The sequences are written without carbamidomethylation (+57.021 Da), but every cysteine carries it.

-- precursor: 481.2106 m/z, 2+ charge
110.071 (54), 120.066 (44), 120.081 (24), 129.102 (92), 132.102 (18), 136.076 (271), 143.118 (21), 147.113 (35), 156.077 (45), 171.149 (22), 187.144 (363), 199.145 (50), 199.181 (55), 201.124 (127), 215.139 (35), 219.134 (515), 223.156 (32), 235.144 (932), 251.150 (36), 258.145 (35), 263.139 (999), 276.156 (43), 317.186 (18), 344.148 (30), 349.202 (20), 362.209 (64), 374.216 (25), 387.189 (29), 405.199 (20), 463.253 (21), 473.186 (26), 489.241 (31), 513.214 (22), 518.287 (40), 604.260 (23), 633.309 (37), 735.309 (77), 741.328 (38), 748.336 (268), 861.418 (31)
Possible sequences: not identified
Precursor neutral mass: 960.407 Da

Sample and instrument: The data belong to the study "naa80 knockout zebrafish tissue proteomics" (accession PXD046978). The biological source of the sample is Danio rerio. Enzyme used for proteolysis: trypsin. Instrument and fragmentation method: Orbitrap Exploris 480, HCD.